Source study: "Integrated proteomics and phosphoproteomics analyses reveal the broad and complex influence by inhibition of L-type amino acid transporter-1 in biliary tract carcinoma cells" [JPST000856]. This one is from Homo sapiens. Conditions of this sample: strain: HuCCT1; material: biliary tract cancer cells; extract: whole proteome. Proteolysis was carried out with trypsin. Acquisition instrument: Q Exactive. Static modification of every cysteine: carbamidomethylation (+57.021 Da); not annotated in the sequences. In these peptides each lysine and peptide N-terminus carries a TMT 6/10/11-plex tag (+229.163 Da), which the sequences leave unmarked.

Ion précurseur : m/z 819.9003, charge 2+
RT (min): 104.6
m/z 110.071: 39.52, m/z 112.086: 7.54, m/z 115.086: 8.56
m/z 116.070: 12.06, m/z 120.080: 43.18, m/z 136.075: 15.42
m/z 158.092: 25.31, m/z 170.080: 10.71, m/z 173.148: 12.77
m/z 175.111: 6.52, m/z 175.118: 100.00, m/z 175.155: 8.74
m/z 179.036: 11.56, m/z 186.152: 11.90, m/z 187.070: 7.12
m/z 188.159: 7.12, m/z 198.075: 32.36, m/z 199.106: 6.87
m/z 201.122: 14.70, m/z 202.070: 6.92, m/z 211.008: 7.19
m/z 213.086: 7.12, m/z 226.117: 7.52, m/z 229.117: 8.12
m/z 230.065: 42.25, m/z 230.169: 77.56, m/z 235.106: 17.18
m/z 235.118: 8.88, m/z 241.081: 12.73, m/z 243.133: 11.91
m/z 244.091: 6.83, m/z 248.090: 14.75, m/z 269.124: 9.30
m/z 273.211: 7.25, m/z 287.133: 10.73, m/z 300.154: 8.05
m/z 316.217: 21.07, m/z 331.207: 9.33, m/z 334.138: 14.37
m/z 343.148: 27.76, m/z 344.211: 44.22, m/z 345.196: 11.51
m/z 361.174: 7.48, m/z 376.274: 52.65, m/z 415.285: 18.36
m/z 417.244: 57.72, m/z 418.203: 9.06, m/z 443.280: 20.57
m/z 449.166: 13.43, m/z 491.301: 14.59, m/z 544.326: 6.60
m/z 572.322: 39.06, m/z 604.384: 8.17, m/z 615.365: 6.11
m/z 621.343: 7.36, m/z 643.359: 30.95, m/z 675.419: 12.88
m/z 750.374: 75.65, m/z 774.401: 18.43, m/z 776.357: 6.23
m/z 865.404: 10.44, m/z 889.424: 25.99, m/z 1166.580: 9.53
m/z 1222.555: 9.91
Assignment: NVEAMN[Deamidated]FADIER (near certain)
Mods: deamidation on N6 | Chemical formula: C67[13C]4H112N17[15N]O24S | Theoretical neutral mass: 1637.7922 Da | Mass error: -3.8 ppm | Share of listed intensity explained: 59% | Source protein: Dihydrolipoyllysine-residue succinyltransferase component of 2-oxoglutarate dehydrogenase complex, mitochondrial (DLST, P36957) | Protein positions: 334-345 | Species: Homo sapiens | Observed mass: 1637.786 Da
What each peak is:
112.086	Imm-R-17
120.080	Imm-F
158.092	y1-17
175.118	y1
187.070	int AD
201.122	int VE-28
229.117	int VE
230.169	intact tag
243.133	int IE
287.133	y2-17
300.154	int VEA
316.217	a1
334.138	int N[Deamidated]FA
344.211	b1
415.285	a2
417.244	y3
443.280	b2
449.166	int N[Deamidated]FAD
544.326	a3
572.322	b3
615.365	a4
643.359	b4
750.374	y6
774.401	b5
865.404	y7
889.424	b6
1222.555	b9